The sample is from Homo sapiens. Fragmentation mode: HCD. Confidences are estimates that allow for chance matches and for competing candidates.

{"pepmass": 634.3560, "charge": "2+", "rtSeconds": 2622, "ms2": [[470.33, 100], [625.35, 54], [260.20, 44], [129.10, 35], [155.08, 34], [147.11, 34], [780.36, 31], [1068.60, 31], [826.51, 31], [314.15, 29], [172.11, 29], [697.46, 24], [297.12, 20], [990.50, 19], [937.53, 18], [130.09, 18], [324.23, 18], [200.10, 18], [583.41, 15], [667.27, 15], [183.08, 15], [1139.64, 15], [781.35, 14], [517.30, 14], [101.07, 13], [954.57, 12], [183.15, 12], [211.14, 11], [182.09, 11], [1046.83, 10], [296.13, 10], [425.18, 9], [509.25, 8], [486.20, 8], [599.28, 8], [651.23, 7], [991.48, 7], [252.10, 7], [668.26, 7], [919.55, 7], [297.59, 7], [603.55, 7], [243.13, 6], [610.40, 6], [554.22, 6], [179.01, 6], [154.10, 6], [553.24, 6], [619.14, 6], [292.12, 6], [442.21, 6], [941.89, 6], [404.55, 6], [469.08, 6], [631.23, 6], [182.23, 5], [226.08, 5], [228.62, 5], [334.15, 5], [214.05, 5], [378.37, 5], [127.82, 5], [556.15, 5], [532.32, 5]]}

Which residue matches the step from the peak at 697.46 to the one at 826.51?
Subtraction gives 129.05, which matches the residue mass of glutamate (E) (129.04).

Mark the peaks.
101.07 a1, 129.10 y1-H2O, 130.09 y1-NH3, 147.11 y1, 172.11 a2, 182.09 b2-H2O, 183.08 b2-NH3, 183.15 int(LP-CO), 200.10 b2, 211.14 int(LP), 260.20 y2, 296.13 b3-H2O, 297.12 b3-NH3, 314.15 b3, 324.23 int(LPI), 425.18 b4-NH3, 442.21 b4, 470.33 y4, 486.20 int(NQEN), 553.24 b5-H2O, 554.22 b5-NH3, 583.41 y5, 625.35 parent-H2O++, 667.27 b6-H2O, 668.26 b6-NH3, 697.46 y6, 780.36 b7-H2O, 781.35 b7-NH3, 826.51 y7, 937.53 y8-NH3, 954.57 y8, 990.50 b9-H2O, 991.48 b9-NH3, 1068.60 y9, 1139.64 y10

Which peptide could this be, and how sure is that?
QANQENLPILK
Assignment confidence: 99%

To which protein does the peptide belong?
Sodium/potassium-transporting ATPase subunit alpha-1 (ATP1A1, P05023), residues 434 to 444.